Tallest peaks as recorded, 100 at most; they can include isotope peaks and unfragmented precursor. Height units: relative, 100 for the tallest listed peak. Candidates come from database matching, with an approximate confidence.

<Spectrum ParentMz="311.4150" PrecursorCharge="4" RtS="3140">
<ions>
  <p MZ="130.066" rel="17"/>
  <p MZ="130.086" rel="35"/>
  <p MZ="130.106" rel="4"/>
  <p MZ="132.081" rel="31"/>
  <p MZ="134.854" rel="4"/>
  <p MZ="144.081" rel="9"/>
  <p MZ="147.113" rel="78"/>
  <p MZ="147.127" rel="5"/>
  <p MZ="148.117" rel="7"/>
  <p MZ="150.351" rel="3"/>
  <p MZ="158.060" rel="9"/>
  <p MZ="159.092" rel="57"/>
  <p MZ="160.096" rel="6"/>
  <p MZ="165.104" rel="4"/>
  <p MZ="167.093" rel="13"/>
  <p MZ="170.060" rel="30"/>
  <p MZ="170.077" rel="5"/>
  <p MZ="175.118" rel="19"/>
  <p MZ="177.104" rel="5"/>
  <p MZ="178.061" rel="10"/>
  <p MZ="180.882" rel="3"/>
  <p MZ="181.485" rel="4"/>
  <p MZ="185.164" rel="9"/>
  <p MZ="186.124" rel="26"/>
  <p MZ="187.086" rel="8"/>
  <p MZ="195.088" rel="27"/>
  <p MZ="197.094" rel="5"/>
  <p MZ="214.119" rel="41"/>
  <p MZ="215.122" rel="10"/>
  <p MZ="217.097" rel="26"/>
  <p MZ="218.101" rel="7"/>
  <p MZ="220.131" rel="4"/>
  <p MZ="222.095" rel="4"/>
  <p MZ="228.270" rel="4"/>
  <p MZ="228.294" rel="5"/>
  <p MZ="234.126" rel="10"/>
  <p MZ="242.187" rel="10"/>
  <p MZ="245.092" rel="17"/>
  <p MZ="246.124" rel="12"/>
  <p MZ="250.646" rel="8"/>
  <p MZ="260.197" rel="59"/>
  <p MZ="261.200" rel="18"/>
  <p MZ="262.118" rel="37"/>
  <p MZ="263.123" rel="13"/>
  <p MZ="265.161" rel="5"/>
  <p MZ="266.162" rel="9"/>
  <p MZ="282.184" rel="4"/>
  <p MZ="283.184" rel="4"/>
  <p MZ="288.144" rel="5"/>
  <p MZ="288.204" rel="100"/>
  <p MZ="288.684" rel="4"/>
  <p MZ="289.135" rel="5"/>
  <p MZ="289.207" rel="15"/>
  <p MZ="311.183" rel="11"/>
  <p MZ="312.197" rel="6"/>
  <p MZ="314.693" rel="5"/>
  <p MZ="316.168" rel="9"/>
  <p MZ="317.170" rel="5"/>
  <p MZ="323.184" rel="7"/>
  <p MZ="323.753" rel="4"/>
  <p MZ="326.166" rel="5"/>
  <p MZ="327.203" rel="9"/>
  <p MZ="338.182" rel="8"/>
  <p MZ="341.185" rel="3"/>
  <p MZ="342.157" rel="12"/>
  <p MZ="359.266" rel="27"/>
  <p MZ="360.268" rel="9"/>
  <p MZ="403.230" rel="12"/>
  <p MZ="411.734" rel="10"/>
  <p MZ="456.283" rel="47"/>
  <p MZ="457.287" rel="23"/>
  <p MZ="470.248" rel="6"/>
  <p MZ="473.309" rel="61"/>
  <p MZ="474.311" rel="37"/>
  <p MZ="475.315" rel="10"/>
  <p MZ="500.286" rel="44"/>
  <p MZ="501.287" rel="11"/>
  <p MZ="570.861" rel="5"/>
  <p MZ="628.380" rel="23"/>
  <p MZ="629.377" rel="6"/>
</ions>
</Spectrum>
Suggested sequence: SWFGHKPDLR
Estimated confidence: 99%
Other possibilities: n/a
Elemental formula: C58H83N17O14
Precursor error: +0.3 ppm
From protein: Uncharacterized protein (A0A8R1WG48)
Location: 615-624
Measured neutral mass: 1241.631 Da
Residues the ladder does not order: S1-F3, G4-H5
Fragment assignments: y2 (288.20); imm W (159.09); y4 (500.29); y5 (628.38); y1 (175.12); y2 isotope (289.21); y3 (403.23); a2 (246.12); FGH internal (342.16); y4 isotope (501.29); y7(2+) (411.73); y4(2+) (250.65); GHK internal (323.18); imm W isotope (160.10); y5(2+) (314.69); KPD internal (341.19)

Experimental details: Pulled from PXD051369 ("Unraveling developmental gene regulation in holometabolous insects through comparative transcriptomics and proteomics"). Sample organism: Bombyx mori. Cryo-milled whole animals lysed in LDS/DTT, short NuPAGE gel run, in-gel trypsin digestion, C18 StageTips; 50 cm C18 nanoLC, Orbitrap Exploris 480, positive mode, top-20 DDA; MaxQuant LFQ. The sample: material: whole animal; time: egg, freshly laid (white); stage: egg. Peptides were produced with trypsin as the protease. Fragmentation was carried out by HCD, with Orbitrap Exploris 480 as the instrument.